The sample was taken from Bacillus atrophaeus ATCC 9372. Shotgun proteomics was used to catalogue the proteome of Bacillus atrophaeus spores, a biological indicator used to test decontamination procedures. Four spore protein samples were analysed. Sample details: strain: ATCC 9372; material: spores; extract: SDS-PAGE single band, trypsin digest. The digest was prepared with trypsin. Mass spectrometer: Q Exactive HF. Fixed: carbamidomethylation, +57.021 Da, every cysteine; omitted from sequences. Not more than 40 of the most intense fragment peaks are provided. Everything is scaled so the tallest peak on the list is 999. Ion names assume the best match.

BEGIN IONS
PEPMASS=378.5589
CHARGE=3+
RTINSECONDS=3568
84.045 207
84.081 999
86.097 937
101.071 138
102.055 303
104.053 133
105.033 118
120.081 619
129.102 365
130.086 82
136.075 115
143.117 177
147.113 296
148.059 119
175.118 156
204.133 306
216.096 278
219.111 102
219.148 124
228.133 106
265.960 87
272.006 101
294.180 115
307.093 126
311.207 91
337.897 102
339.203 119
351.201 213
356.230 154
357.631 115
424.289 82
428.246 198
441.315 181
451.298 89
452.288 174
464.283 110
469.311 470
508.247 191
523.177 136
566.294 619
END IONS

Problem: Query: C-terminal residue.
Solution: Lysine, symbol K.

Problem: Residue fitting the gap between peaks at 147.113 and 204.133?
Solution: That is a gap of 57.020, so it matches glycine (G) (residue mass 57.021).

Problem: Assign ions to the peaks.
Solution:
147.113 y(1) +K
204.133 y(2) +G
351.201 y(3) +F
566.294 y(5) +TN
356.230 b(3) +KLN
469.311 b(4) +L
129.102 y(1)-H2O
130.086 y(1)-NH3
339.203 b(3)-NH3
451.298 b(4)-H2O
452.288 b(4)-NH3
441.315 a(4)
216.096 internal TN
228.133 internal LN
428.246 internal NLVT
84.081 immonium K-NH3
86.097 immonium L/I
120.081 immonium F

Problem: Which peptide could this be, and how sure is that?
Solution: KLNLVTNFGK [90%]

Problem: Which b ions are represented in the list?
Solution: b3 and b4.

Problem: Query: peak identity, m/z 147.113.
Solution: m/z 147.113 represents y(1), namely the last residue (K), charge 1+.